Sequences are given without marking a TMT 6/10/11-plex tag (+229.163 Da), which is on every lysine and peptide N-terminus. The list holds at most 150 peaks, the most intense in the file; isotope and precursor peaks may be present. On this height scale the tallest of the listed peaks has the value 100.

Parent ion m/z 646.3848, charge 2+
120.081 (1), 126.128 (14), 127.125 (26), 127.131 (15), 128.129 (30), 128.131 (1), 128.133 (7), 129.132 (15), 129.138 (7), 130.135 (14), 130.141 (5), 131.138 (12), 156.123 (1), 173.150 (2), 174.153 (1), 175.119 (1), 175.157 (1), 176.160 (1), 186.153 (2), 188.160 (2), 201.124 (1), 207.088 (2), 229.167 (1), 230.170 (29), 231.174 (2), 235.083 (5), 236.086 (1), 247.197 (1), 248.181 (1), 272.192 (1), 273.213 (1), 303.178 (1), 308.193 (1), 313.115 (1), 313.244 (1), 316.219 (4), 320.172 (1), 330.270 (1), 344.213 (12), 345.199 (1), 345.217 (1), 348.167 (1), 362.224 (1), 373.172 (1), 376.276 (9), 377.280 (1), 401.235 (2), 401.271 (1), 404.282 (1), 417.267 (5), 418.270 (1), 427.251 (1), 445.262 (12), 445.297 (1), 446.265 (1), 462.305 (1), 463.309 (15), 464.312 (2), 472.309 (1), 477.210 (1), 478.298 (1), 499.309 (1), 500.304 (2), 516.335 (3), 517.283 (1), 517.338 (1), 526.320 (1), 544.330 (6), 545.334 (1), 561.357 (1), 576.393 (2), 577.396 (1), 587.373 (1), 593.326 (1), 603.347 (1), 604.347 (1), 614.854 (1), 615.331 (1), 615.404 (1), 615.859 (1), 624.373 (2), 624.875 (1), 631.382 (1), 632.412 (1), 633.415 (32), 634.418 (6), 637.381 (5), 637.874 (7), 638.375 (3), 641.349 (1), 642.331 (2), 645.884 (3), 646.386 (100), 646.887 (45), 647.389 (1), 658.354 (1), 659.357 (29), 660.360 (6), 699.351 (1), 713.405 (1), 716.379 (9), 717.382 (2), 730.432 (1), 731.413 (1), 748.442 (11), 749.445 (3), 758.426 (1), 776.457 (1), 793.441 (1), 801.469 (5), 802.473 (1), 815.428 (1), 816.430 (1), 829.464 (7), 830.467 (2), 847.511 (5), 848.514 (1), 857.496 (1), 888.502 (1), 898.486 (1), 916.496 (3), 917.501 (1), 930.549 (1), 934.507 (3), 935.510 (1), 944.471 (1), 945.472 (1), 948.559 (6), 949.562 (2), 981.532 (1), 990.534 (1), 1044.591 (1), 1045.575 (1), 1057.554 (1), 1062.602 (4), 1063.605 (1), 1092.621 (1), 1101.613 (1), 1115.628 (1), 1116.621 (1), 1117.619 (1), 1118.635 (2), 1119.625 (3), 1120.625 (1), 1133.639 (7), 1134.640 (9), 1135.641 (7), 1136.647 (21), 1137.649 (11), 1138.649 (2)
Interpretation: NTVDGISK (99%)
Modified residues: only the fixed ones
Molecular formula: C50[13C]8H100N12[15N]2O18
Matched intensity: 81%
Bond coverage: 7 of 7
Order taken from the database: none
Peak labels: {"376.276": "y1 +K", "463.309": "y2 +S", "576.393": "y3 +I", "633.415": "y4 +G", "748.442": "y5 +D", "847.511": "y6 +V", "948.559": "y7 +T", "344.213": "b1 +N", "445.262": "b2 +T", "544.330": "b3 +V", "659.357": "b4 +D", "716.379": "b5 +G", "829.464": "b6 +I", "916.496": "b7 +S", "445.297": "y2-H2O", "615.404": "y4-H2O", "730.432": "y5-H2O", "731.413": "y5-NH3", "930.549": "y7-H2O", "427.251": "b2-H2O", "526.320": "b3-H2O", "641.349": "b4-H2O", "642.331": "b4-NH3", "699.351": "b5-NH3", "898.486": "b7-H2O", "316.219": "a1", "417.267": "a2", "516.335": "a3", "801.469": "a6", "888.502": "a7", "637.381": "p-H2O++", "637.874": "p-NH3++", "646.386": "p++", "201.124": "internal-TV", "373.172": "internal-TVDG", "230.170": "whole tag", "126.128": "tag reporter", "127.125": "tag reporter", "127.131": "tag reporter", "128.129": "tag reporter", "128.131": "tag reporter", "128.133": "tag reporter", "129.132": "tag reporter", "129.138": "tag reporter", "130.135": "tag reporter", "130.141": "tag reporter", "131.138": "tag reporter", "231.174": "whole tag 13C", "345.217": "b1 13C", "377.280": "y1 13C", "418.270": "a2 13C", "446.265": "b2 13C", "464.312": "y2 13C", "517.338": "a3 13C", "545.334": "b3 13C", "577.396": "y3 13C", "634.418": "y4 13C", "638.375": "p-NH3++ 13C", "646.887": "p++ 13C", "647.389": "p++ 13C2", "660.360": "b4 13C", "717.382": "b5 13C", "749.445": "y5 13C", "802.473": "a6 13C", "830.467": "b6 13C", "848.514": "y6 13C", "917.501": "b7 13C", "949.562": "y7 13C"}

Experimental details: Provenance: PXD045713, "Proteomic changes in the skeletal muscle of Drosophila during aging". The sample derives from Drosophila melanogaster. Thoraces (50 per sample) homogenised in 8 M urea, LysC/trypsin digestion, TMT 10-plex labelling, pooled, basic pH reverse-phase fractionation, acidic pH C18 nanoLC-MS/MS on Orbitrap Fusion, data-dependent HCD. The sample: run type: fraction series; strain: w1118; material: thorax (skeletal muscle), male; mixed conditions: age 1 week and 8 weeks; fraction: 14. The proteins had been digested by trypsin. Instrument used: Orbitrap Fusion. Fragmentation used: HCD.